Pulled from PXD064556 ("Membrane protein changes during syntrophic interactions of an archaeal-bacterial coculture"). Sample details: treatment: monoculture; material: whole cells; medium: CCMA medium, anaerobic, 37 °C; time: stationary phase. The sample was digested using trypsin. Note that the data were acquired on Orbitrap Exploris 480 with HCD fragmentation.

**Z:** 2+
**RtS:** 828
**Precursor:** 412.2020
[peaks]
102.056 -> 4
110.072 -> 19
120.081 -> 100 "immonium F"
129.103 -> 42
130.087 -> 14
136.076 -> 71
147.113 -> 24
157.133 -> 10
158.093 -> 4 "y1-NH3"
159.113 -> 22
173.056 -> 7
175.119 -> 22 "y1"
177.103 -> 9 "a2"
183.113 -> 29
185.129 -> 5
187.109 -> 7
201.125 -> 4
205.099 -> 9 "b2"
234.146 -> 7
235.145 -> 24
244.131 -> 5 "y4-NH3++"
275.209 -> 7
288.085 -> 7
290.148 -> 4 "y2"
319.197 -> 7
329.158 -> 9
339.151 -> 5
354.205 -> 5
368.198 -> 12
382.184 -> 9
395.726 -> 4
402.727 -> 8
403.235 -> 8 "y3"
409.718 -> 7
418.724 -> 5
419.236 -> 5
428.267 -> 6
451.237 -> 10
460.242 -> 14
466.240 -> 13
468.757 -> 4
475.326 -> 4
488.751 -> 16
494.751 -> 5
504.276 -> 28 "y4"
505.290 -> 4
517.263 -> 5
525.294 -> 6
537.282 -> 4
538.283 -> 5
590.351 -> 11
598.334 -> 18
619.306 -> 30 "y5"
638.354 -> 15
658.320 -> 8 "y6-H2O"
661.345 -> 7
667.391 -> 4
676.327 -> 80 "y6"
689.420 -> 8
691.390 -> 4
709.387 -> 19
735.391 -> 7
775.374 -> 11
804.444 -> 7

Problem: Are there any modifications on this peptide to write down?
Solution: No, there is none to report.

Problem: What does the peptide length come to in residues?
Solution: 7 residues in total.

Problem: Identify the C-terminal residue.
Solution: It is arginine (R).

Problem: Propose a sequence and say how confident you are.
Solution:
1) FGDTIDR	99%

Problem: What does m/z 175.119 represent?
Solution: What appears at m/z 175.119 is y1, namely the last residue (R), charge 1+.

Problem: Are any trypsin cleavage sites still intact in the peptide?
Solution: No missed sites.

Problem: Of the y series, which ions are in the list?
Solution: y1, y2, y3, y4, y5 and y6.

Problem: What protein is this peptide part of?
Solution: 4Fe-4S ferredoxin-type domain-containing protein (MMP0078, Q6M140, Methanococcus maripaludis), residues 262 to 268.